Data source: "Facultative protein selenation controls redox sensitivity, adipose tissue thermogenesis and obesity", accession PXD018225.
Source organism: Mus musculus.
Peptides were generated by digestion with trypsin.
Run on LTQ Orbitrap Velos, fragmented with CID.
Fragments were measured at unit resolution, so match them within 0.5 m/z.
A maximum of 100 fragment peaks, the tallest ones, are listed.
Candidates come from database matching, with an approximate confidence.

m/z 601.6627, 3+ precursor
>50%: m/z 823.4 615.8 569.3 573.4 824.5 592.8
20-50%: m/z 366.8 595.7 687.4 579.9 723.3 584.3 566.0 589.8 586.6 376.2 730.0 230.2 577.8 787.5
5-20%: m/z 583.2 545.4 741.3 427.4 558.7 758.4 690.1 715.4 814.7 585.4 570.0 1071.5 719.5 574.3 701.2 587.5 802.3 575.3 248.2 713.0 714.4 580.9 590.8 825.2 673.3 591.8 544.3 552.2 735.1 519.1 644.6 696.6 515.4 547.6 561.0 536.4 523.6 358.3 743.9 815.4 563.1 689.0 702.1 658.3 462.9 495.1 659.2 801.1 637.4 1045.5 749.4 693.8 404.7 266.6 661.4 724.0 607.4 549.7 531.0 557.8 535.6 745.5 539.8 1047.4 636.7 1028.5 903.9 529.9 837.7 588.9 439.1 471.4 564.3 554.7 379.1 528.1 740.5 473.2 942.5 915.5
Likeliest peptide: (+229.16)-DIDNPSAEAERK(+229.16)
Confidence: very strong
PTMs: a TMT 6/10/11-plex tag on the N-terminus and a TMT 6/10/11-plex tag on K12; Calculated monoisotopic mass: 1801.9576 Da; Mass error: +4.8 ppm; Backbone bonds with an ion: 7 of 11; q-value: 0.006; Source protein: Perilipin-1 (Plin1, Q8CGN5); Position in protein: 420-431; Organism: Mus musculus; Observed mass: 1801.966 Da
Peak annotations:
358.3 y1-H2O
366.8 y4^2
376.2 y1
536.4 b8^2
573.4 b3
574.3 b3+i
595.7 precursor-H2O^3
615.8 y9^2
661.4 y3
687.4 b4
714.4 b11^2 or y4-H2O
715.4 y4-NH3
730.0 y11^2
942.5 b7
1071.5 b8